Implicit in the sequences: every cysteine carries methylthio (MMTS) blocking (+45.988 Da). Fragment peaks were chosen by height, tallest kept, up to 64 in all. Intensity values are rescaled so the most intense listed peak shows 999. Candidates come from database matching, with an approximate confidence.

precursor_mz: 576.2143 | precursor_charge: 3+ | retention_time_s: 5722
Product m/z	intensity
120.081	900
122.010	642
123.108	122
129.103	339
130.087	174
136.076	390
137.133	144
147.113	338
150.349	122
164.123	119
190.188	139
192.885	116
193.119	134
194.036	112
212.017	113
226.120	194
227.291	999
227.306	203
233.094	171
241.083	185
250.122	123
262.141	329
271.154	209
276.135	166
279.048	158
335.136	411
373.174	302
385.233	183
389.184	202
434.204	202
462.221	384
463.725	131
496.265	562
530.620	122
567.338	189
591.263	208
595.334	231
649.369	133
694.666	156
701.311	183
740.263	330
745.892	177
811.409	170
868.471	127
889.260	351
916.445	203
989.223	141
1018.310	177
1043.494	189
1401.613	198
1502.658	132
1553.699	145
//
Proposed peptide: YNGVFQECCQ(+0.98)AEDK
Certainty: almost certain
Alternatives: none in contention
Modified residues: deamidation on Q10 | Calculated monoisotopic mass: 1725.6143 Da | Mass error: +3.9 ppm | Share of listed intensity explained: 39% | Bonds covered: 9 of 13 | From protein: Albumin (ALB, P02769) | Position in protein: 184-197 | Precursor neutral mass: 1725.621 Da | Order not shown by the fragments: Y1-G3, F5-Q6, A11-E12
What each peak is:
m/z 147.113: y1
m/z 262.141: y2
m/z 462.221: y4
m/z 591.263: y5
m/z 740.263: y6
m/z 889.260: y7
m/z 1018.310: y8
m/z 335.136: b3
m/z 434.204: b4
m/z 129.103: y1-H2O
m/z 130.087: y1-NH3
m/z 373.174: y3-H2O
m/z 250.122: a2
m/z 120.081: immonium F
m/z 136.076: immonium Y

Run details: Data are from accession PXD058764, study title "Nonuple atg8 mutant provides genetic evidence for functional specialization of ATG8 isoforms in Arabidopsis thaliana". The sample was sourced from Arabidopsis thaliana. Proteolytic enzyme: trypsin. Instrument used: Orbitrap Exploris 480. Fragmentation used: HCD.